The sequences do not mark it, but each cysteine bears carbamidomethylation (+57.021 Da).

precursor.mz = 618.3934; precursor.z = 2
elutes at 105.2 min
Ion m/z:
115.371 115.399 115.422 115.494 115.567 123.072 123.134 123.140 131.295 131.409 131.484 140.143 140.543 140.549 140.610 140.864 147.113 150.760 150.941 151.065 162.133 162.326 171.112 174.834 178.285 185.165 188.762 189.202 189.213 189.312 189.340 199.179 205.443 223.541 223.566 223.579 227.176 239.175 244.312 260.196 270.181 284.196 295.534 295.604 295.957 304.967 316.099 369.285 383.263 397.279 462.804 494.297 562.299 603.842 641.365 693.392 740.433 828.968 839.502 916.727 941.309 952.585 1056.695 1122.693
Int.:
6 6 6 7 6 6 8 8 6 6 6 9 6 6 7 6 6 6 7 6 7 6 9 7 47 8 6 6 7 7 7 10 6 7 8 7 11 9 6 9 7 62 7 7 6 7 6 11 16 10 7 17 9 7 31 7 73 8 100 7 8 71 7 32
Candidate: LGILVVFSFIK
Posterior probability: 99%
Other candidates: -
Modified residues: none; Monoisotopic mass: 1234.7689 Da; Mass error: +2.7 ppm; Explained intensity: 56%; Bond coverage: 9 of 10; Source protein: Protein TEX261 (TEX261, Q6UWH6); Observed mass: 1234.772 Da; Order not shown by the fragments: S8-F9
Assigned peaks: 147.113: y1; 260.196: y2; 494.297: y4; 641.365: y5; 740.433: y6; 839.502: y7; 952.585: y8; 1122.693: y10; 171.112: b2; 284.196: b3; 397.279: b4; 369.285: a4; 199.179: internal-IL-CO; 227.176: internal-IL; 383.263: internal-GILV

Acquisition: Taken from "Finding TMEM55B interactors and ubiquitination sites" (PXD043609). The sample material stems from Homo sapiens. Conditions of this sample: strain: U2OS; material: cells; genotype: overexpression of TMEM55B-GFP; extract: GFP immunoprecipitation, gel bands. The peptides come from proteins digested with trypsin. Tandem mass spectra were obtained on Orbitrap Fusion Lumos by means of HCD fragmentation.